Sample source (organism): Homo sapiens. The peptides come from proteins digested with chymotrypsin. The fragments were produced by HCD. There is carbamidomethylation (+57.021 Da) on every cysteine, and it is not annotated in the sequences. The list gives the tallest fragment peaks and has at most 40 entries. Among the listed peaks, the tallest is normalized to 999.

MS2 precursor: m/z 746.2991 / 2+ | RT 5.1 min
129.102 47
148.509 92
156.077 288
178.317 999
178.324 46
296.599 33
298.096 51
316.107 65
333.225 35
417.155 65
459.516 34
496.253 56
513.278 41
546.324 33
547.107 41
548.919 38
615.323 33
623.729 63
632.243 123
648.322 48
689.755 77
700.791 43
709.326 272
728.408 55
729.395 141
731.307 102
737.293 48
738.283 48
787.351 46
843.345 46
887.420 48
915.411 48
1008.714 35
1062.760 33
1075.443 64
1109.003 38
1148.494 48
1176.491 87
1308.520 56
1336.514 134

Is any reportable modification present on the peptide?
No, there is none to report.

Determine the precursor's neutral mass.
Result 1490.584 Da; calc: (m/z − 1.00728) × 2.

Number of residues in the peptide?
11 residues in total.

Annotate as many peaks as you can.
156.077 (y1+ +H), 316.107 (y2+ +C), 417.155 (y3+ +T), 632.243 (y9++), 689.755 (y10++ +D), 787.351 (b6+), 915.411 (b7+ +Q), 1075.443 (b8+ +C), 1176.491 (b9+ +T), 1336.514 (b10+ +C), 298.096 (y2-H2O+), 623.729 (y9-NH3++), 887.420 (a7+), 1148.494 (a9+), 1308.520 (a10+), 737.293 (precursor-H2O++)

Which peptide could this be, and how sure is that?
IDNCRQQCTCH [confident]

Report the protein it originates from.
IgGFc-binding protein (FCGBP, Q9Y6R7), residues 1602 to 1612.